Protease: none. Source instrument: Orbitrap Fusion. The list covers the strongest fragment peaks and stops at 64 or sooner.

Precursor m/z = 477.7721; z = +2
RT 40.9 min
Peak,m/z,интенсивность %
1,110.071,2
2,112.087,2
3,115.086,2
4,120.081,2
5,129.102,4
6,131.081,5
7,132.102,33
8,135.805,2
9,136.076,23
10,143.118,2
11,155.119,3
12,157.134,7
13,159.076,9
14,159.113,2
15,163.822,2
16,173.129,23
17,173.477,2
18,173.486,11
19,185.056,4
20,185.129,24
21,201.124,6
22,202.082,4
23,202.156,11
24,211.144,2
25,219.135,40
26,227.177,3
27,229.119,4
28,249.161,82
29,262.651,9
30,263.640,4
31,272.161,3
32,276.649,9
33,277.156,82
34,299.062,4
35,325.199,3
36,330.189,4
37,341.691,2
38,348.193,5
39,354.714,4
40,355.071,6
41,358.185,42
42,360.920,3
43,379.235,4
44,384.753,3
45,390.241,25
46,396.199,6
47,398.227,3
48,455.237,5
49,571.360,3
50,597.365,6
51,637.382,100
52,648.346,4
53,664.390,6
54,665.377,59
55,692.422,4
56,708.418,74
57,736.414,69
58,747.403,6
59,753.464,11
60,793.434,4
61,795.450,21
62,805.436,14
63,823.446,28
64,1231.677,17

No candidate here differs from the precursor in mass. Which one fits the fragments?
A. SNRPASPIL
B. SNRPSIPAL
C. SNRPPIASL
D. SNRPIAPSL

C = SNRPPIASL.

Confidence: high
Labelled peaks: [(112.087, "imm. R-NH3"), (132.102, "y1+"), (185.056, "b2-NH3+"), (201.124, "y2-H2O+"), (202.082, "b2+"), (219.135, "y2+"), (272.161, "y3-H2O+"), (276.649, "b5++"), (330.189, "a3+"), (358.185, "b3+"), (379.235, "PPIA internal"), (455.237, "b4+"), (597.365, "y6+"), (637.382, "a6+"), (648.346, "b6-NH3+"), (665.377, "b6+"), (708.418, "a7+"), (736.414, "b7+"), (753.464, "y7+"), (795.450, "a8+"), (805.436, "b8-H2O+"), (823.446, "b8+")]